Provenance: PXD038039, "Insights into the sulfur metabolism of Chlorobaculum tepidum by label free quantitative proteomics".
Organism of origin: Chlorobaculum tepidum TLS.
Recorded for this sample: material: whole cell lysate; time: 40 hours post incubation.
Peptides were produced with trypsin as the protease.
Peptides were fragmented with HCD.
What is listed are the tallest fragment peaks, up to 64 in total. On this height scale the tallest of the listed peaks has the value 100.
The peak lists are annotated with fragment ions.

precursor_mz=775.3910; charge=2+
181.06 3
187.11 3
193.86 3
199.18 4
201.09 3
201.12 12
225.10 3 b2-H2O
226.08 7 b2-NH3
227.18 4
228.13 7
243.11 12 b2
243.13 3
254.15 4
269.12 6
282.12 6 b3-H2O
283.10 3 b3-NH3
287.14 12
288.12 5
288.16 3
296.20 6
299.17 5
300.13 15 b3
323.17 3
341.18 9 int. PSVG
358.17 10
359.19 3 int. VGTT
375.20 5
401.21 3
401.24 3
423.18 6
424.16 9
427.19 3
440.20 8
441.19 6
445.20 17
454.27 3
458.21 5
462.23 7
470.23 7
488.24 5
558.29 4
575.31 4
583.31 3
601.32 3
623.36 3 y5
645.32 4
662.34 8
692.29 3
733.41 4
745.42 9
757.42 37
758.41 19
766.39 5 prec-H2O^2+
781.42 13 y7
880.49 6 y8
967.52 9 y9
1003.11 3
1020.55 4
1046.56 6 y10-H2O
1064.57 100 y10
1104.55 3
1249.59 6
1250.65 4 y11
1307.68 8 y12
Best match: QNGWPSVGTTFTVR [99%]
Precursor mass error: -0.7 ppm
Explained intensity: 41%
Protein: PSP1 C-terminal domain-containing protein (CT0968, Q8KDS6)
Location: 274-287
Taxon: Chlorobaculum tepidum
Order not fixed by the main ion series: Q1-N2, G8-T9, T10-R14